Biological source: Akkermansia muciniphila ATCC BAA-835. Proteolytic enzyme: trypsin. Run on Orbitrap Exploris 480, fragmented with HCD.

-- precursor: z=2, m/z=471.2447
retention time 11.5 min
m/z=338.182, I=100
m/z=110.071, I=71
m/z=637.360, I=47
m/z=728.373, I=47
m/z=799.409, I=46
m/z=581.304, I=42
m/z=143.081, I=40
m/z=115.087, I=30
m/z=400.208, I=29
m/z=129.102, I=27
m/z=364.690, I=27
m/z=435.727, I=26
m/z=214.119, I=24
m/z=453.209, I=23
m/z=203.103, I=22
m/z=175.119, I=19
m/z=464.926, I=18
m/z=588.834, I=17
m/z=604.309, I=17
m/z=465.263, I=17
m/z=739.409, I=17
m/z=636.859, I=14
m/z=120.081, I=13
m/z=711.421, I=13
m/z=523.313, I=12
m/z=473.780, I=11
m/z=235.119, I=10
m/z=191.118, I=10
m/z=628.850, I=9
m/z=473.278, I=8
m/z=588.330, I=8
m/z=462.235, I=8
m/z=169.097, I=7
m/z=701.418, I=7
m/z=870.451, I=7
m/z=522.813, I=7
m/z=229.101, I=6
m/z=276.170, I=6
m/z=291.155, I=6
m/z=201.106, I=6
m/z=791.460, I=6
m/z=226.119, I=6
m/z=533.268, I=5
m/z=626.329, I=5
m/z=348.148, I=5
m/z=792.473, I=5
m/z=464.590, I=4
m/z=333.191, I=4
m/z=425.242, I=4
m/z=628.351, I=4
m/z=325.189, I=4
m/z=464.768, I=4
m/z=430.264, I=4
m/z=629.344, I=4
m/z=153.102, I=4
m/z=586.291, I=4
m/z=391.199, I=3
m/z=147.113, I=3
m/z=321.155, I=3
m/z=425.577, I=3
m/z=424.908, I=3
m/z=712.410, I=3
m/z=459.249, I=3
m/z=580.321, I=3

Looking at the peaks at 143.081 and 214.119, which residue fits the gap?
They sit 71.038 apart, and that matches alanine (A) (residue mass 71.037).

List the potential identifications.
AAAFKDYR
Confidence in the match: 99%

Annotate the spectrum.
175.119: y1; 338.182: y2; 453.209: y3; 581.304: y4; 291.155: y4^2; 728.373: y5; 364.690: y5^2; 799.409: y6; 400.208: y6^2; 870.451: y7; 435.727: y7^2; 143.081: b2; 214.119: b3; 604.309: b6; 321.155: y2-NH3; 391.199: y6-H2O^2; 115.087: a2; 276.170: int. FK; 462.235: int. AFKD; 120.081: imm(F)

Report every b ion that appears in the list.
b2, b3 and b6.